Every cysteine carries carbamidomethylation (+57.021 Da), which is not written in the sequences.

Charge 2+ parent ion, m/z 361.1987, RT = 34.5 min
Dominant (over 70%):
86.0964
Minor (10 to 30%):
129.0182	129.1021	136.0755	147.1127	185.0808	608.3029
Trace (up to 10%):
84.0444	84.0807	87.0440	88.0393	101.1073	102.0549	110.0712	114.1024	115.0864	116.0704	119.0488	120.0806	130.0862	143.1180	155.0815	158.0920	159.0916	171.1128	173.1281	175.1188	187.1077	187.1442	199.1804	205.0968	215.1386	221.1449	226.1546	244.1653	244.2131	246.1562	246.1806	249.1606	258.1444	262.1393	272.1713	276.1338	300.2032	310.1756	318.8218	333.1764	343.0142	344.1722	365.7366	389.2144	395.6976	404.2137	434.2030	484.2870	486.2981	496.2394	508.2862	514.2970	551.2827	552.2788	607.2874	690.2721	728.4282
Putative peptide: IGFAGEK
Conf.: 99%
Theoretical neutral mass: 720.3806 Da | Precursor error: +3.1 ppm | Explained intensity: 56% | Bonds covered: 5 of 6 | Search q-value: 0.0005 | Protein: acetyl-CoA carboxytransferase (EHI_082530, C4M6A4) | Protein positions: 160-166 | Taxon: Entamoeba histolytica | Order not fixed by the main ion series: G5-E6
Explained peaks: 147.1127 y1+, 333.1764 y3+, 404.2137 y4+, 551.2827 y5+, 608.3029 y6+, 171.1128 b2+, 389.2144 b4+, 129.1021 y1-H2O+, 130.0862 y1-NH3+, 258.1444 y2-H2O+, 143.1180 a2+, 205.0968 internal-GF, 276.1338 internal-GFA, 84.0444 imm E-H2O, 84.0807 imm K-NH3, 86.0964 imm L/I, 101.1073 imm K, 102.0549 imm E, 120.0806 imm F

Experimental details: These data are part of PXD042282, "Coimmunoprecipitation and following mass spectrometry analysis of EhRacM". Species of origin: Entamoeba histolytica HM-1:IMSS. The sample: strain: HM-1:IMSS; material: trophozoites; genotype: HA-EhRacM overexpression; treatment: DSP crosslinking; medium: BIS medium; extract: anti-HA co-immunoprecipitation eluate. The digestion used trypsin. Source instrument: Orbitrap Fusion Lumos.